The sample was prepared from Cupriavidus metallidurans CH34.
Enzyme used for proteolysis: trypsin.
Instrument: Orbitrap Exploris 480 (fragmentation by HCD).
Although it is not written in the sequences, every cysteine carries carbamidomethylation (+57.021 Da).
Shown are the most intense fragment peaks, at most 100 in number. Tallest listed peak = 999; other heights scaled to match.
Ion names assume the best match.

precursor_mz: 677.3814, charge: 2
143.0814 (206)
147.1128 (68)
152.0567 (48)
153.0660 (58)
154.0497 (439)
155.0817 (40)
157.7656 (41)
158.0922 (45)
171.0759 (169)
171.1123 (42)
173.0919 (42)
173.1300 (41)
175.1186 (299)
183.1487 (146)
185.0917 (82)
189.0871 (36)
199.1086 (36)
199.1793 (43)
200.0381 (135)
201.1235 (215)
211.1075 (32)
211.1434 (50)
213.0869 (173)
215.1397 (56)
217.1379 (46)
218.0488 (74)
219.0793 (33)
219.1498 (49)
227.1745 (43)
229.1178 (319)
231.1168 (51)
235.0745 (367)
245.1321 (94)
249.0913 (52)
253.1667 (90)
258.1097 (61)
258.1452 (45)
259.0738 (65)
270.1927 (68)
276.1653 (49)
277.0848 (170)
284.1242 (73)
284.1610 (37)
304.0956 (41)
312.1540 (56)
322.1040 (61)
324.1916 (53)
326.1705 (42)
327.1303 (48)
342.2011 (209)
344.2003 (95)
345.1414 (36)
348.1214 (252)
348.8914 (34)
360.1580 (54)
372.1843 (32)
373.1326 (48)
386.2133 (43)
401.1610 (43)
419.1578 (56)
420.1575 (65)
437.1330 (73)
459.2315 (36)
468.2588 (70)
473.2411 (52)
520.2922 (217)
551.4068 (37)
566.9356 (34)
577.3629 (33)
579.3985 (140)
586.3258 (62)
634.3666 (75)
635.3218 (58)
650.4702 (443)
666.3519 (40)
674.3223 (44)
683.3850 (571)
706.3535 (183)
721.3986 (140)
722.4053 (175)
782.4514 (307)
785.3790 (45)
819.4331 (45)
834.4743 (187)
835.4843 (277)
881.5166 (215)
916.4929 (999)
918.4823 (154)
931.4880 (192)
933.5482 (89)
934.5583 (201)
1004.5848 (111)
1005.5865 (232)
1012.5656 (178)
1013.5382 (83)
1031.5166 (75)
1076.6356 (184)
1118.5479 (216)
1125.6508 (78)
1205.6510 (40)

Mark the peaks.
y1-NH3: 158.0922
y1: 175.1186
a2: 201.1235
b2-H2O: 211.1075
b2: 229.1178
b3-H2O: 324.1916
b3: 342.2011
VIM internal: 344.2003
y5-NH3: 468.2588
b4: 473.2411
y6: 586.3258
y7-NH3: 666.3519
y7: 683.3850
y8: 782.4514
y9: 881.5166
y10: 1012.5656
y11: 1125.6508

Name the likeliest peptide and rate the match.
EVIMVVPTPGGVR, confident
Probably mixed in: SM[+15.9949]SDPIADMLTR [z=2] - b2 235.0745, y2 276.1653, b3 322.1040, b4 437.1330, y4 520.2922, y6 706.3535, y7 819.4331, y8 916.4929, y9 1031.5166, y10 1118.5479